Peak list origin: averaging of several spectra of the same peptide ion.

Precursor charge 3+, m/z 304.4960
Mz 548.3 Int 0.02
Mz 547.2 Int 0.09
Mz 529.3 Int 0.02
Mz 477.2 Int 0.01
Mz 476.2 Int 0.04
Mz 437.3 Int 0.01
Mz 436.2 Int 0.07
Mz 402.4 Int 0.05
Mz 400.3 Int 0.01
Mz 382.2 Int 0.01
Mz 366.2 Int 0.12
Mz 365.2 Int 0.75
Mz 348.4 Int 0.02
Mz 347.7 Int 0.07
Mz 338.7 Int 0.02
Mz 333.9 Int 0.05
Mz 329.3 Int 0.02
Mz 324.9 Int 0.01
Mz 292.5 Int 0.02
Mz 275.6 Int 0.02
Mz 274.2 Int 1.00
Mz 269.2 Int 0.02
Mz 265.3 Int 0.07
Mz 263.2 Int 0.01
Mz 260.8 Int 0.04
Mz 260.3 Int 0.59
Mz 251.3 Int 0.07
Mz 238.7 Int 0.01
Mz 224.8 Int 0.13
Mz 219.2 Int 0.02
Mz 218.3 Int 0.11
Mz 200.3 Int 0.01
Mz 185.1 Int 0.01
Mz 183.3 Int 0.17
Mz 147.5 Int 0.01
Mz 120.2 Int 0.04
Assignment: GRDFAFAK (0.99)
Mods: none
Chemical formula: C42H62N12O11
Calculated mass: 910.4661 Da
Backbone bonds with an ion: 3 of 7
Organism: Escherichia coli
Residues whose order the peaks leave open: G1-F4, A7-K8
Peak identities:
- y3+, 365.2
- y3++, 183.3
- y4+, 436.2
- b4+, 476.2
- b5+, 547.2
- b5++, 274.2
- b6++, 347.7
- b5-H2O+, 529.3
- b5-H2O++, 265.3
- y2+ or y4++, 218.3
- imm(F), 120.2
- y3+ isotope, 366.2
- y4+ isotope, 437.3
- b4+ isotope, 477.2
- b5+ isotope, 548.3

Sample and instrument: This sample is of Escherichia coli origin. Note that fragmentation was by CID. MS2 resolution: low (0.5 m/z tolerance).